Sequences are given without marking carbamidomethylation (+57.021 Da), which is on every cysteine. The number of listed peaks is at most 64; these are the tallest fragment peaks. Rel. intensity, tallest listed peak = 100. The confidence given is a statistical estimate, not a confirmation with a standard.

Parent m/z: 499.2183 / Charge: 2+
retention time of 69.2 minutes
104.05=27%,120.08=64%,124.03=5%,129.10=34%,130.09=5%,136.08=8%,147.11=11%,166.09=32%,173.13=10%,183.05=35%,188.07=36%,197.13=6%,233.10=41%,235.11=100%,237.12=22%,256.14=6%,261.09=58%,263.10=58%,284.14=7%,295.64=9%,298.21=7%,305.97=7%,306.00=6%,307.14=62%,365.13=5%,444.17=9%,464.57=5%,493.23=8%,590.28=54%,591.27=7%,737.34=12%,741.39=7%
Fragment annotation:
mz,ion
120.08,imm. F
307.14,y2
261.09,b2
590.28,y4
233.10,a2
129.10,y1-18
104.05,imm. M
737.34,y5
147.11,y1
295.64,y4^2
444.17,int. PWC
493.23,y3
130.09,y1-17
ID: MEFPWCK - 99%
PTMs: only the fixed ones; Elemental formula: C46H64N10O11S2; Precursor error: +2.3 ppm; Intensity explained: 52%; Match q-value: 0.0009; Protein match: Acyl-CoA thioesterase (CD630_19660, Q187S7); Location: 35-41; Organism: Clostridioides difficile; Order taken from the database: M1-E2

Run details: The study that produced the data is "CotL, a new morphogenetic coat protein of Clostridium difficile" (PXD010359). Sample from Clostridioides difficile 630. Sample details: strain: 630; material: spores; extract: total spore proteins, urea 8 M. Cleavage enzyme: trypsin. Recorded with HCD fragmentation (instrument: Q Exactive HF).